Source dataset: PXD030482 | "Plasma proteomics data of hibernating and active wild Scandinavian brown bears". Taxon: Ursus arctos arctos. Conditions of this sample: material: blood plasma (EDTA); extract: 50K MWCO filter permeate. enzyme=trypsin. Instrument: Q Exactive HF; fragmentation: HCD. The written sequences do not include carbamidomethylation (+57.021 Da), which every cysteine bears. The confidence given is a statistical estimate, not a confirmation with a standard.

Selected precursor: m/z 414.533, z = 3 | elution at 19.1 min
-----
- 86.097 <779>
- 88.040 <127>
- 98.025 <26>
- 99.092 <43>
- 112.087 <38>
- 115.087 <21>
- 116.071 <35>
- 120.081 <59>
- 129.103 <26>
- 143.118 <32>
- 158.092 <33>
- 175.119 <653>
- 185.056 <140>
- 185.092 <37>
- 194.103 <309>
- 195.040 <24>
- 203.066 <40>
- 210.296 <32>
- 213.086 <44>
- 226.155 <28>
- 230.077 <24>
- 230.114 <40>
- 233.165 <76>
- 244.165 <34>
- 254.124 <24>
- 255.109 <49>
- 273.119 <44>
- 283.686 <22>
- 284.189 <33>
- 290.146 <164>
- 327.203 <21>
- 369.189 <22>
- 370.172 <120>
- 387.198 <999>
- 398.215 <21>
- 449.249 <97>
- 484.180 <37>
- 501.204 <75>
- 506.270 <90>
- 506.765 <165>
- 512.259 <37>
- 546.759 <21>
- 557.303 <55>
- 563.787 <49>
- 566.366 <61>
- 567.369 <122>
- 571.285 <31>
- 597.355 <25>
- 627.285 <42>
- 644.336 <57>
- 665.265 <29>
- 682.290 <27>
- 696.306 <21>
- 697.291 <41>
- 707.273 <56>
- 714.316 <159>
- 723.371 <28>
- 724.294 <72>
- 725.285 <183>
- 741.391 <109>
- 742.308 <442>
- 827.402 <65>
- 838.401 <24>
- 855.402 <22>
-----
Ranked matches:
- DNDRPSGIPDR	99%
Molecular formula: C49H80N18O20; Matched intensity: 78%; Backbone bonds with an ion: 10 of 10; Precursor neutral mass: 1240.577 Da; Termini: one end was not made by the enzyme
Peak identities:
| m/z | ion |
|---|---|
| 175.12 | y1 +R |
| 290.15 | y2 +D |
| 387.20 | y3 +P |
| 194.10 | y3²⁺ |
| 557.30 | y5 +GI |
| 644.34 | y6 +S |
| 741.39 | y7 +P |
| 449.25 | y8²⁺ +R |
| 506.77 | y9²⁺ +D |
| 563.79 | y10²⁺ +N |
| 230.08 | b2 +DN |
| 501.20 | b4 +DR |
| 742.31 | b7 +PSG |
| 855.40 | b8 +I |
| 158.09 | y1-NH3 |
| 273.12 | y2-NH3 |
| 369.19 | y3-H2O |
| 370.17 | y3-NH3 |
| 723.37 | y7-H2O |
| 484.18 | b4-NH3 |
| 724.29 | b7-H2O |
| 725.29 | b7-NH3 |
| 88.04 | a1 |
| 714.32 | a7 |
| 827.40 | a8 |
| 185.09 | internal PS |
| 213.09 | internal PD |
| 398.22 | internal RPSG |
| 86.10 | L/I immonium |
| 112.09 | R-NH3 immonium |